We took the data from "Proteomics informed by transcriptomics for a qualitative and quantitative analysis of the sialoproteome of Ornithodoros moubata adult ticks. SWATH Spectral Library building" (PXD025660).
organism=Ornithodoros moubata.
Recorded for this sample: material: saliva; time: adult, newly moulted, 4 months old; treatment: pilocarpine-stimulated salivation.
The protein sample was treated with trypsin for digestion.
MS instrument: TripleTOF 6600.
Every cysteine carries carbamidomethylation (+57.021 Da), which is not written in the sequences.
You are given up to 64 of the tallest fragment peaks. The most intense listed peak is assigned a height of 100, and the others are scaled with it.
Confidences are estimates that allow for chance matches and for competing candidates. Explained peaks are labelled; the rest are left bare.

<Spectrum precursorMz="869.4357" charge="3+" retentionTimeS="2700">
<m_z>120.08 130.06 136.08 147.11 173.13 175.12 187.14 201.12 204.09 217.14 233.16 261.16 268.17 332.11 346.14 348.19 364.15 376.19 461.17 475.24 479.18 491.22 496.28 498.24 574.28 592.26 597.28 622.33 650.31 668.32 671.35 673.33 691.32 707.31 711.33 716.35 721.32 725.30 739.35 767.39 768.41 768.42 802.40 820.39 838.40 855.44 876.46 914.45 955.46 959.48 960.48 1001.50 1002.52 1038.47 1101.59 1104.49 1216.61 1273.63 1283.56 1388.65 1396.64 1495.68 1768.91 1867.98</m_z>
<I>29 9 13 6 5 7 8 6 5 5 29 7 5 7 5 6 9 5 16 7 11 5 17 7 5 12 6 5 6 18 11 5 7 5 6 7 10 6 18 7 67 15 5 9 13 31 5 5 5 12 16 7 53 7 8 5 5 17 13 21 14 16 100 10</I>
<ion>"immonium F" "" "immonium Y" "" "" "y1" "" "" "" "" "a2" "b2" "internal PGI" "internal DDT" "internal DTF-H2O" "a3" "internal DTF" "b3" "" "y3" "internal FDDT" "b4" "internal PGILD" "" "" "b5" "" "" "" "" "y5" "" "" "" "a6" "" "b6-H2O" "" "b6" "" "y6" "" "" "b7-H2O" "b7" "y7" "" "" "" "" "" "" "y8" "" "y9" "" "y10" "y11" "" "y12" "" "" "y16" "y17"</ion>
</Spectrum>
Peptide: LFDDTFVPGILDGDVFSPPVYHR
Confidence: 0.99
Molecular formula: C123H176N28O35; Calculated mass: 2605.2853 Da; Bond coverage: 16 of 22; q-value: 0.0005; Neutral mass: 2605.285 Da; Order not fixed by the main ion series: L1-F2, P8-L11, P19-V20, Y21-H22